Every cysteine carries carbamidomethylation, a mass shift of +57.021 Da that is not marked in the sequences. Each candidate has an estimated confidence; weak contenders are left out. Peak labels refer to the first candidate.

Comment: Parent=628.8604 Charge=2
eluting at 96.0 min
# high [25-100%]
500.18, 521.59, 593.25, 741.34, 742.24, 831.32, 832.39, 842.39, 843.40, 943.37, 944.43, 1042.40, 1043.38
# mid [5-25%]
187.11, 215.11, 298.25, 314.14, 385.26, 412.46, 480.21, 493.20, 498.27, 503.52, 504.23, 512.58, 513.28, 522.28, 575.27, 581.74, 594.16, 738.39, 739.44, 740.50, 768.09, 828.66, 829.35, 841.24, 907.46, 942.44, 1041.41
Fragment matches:
298.25	y2
385.26	y3
500.18	y4
741.34	y6
842.39	y7
943.37	y8
1042.40	y9
521.59	y9^2+
215.11	b2
314.14	b3
498.27	b5-H2O
942.44	b9-NH3
187.11	a2
742.24	y6 M+1
843.40	y7 M+1
944.43	y8 M+1
1043.38	y9 M+1
Proposed peptide: TIVTTLQDSIR[Label:13C(6)15N(4)] [99%]
Modified residues: a heavy SILAC label on R11 | Cleavages seen: 7 of 10 | Observed mass: 1255.706 Da

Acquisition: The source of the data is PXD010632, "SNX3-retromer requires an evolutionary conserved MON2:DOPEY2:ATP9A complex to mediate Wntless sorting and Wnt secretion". This sample is of Homo sapiens origin. Sample conditions: strain: RPE-1; material: cell lysate; extract: GFP nanotrap immunoprecipitation; silac channels: GFP (light), GFP-SNX3 (medium), GFP-SNX12 (heavy). Digestion was done with trypsin. Peptides were fragmented with CID and the spectra were recorded on LTQ Orbitrap Velos. Fragment masses are of low resolution, good to about 0.5 m/z.